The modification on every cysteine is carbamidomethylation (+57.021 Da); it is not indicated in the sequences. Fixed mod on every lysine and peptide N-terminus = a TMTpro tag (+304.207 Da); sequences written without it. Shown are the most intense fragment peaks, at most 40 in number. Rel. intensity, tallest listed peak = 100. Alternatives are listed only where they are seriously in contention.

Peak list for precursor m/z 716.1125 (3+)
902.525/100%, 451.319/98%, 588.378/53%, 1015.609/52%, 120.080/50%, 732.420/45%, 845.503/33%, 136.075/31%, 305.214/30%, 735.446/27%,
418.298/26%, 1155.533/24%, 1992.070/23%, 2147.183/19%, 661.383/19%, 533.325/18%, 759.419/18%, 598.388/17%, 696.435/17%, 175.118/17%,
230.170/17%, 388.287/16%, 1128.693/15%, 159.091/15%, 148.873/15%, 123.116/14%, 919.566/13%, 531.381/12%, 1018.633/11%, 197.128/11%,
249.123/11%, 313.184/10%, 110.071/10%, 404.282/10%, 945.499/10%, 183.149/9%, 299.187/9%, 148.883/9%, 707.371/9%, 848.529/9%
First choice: LDQAIGLLVAIFHK [99%]
Molecular formula: C89[13C]14H170N20[15N]4O24 | Monoisotopic mass: 2145.3171 Da | Precursor error: -0.7 ppm | Bond coverage: 13 of 13 | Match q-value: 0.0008 | From protein: Protein S100-A6 (S100a6, P14069) | Protein positions: 5-18 | Species: Mus musculus | Observed mass: 2145.316 Da | Termini: one end was not made by the enzyme | Residues whose order the peaks leave open: none
Annotation: imm(H) 110.071 | imm(F) 120.080 | intact tag 305.214 | internal QAI 313.184 | b1+ 418.298 | y1+ 451.319 | b2+ 533.325 | y2+ 588.378 | b3+ 661.383 | b4+ 732.420 | y3+ 735.446 | b5+ 845.503 | y4+ 848.529 | b6+ 902.525 | y5+ 919.566 | b7+ 1015.609 | y6+ 1018.633 | b8+ 1128.693

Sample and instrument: Taxon: Mus musculus. Conditions of this sample: material: chondrocytes; extract: total protein (unenriched); fraction: 09. Cleavage enzyme: trypsin. The mass spectrometer was Orbitrap Fusion Lumos.